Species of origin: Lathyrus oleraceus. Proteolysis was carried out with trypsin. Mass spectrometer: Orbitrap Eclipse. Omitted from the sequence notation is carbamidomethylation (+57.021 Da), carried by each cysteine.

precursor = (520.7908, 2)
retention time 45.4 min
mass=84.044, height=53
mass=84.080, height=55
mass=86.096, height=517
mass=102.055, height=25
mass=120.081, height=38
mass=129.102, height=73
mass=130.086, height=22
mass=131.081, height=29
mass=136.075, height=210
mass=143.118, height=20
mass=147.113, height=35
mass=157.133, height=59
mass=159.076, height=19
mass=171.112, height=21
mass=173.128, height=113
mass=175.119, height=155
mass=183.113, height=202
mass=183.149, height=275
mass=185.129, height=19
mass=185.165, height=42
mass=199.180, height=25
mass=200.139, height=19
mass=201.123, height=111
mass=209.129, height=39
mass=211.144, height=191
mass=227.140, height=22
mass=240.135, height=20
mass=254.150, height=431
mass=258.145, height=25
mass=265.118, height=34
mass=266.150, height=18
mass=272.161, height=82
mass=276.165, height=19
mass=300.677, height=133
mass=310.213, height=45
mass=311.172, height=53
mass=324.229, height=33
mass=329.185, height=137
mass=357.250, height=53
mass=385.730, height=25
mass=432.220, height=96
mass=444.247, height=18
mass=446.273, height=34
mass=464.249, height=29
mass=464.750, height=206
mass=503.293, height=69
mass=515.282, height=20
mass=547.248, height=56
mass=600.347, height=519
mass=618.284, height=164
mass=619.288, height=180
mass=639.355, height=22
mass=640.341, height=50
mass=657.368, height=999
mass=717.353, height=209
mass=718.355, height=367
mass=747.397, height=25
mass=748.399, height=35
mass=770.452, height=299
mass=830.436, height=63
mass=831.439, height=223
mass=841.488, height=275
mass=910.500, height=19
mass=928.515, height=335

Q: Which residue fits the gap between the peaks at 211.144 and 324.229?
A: Spacing 113.085 -> leucine or isoleucine (L/I), residue mass 113.084.

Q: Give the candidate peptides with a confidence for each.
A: LPIVADAADR
Conf.: 0.99

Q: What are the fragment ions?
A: y1 175.119, y4 432.220, y5 547.248, y6 618.284, y7 717.353, y8 830.436, y9++ 464.249, b2 211.144, b3 324.229, a2 183.149, int(PIV) 310.213, L/I immonium 86.096

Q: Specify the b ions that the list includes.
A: b2 and b3.